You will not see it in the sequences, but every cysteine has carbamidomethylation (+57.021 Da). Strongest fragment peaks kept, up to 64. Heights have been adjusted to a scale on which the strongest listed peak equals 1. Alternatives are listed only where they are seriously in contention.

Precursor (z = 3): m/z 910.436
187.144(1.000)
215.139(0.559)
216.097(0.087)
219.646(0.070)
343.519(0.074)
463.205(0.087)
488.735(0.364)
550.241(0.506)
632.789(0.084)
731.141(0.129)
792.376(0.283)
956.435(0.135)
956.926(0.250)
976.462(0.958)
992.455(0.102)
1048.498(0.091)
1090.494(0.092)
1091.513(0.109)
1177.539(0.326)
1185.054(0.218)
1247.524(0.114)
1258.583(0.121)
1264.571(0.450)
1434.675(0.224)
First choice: TLFGTNLASQFDGLSSNPSK(+114.04)SQCR - 90%
Modifications: a diglycine remnant of ubiquitin on K20
Molecular formula: C114H181N35O41S
Calculated monoisotopic mass: 2728.2875 Da
Share of listed intensity explained: 80%
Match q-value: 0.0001
Taxon: Mus musculus
Order not shown by the fragments: T1-L2, F3-N6, L7-A8, S9-D12, G13-L14, S16-N17, P18-S19, Q22-R24
What each peak is: 187.14 (a2), 215.14 (b2), 216.10 (TN internal), 463.21 (y3), 488.74 (y7^2+), 550.24 (y4), 632.79 (y10^2+), 792.38 (y5), 956.44 (y16^2+), 976.46 (y7), 1048.50 (y18^2+), 1177.54 (y9), 1264.57 (y10), 1434.68 (y12)

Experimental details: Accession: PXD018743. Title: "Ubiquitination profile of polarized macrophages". This one is from Mus musculus. The sample: material: macrophages; treatment: vehicle (PBS); extract: K-ε-GG ubiquitin remnant peptide enrichment. Peptides were produced with trypsin as the protease. Peptides were fragmented with HCD and the spectra were recorded on Q Exactive.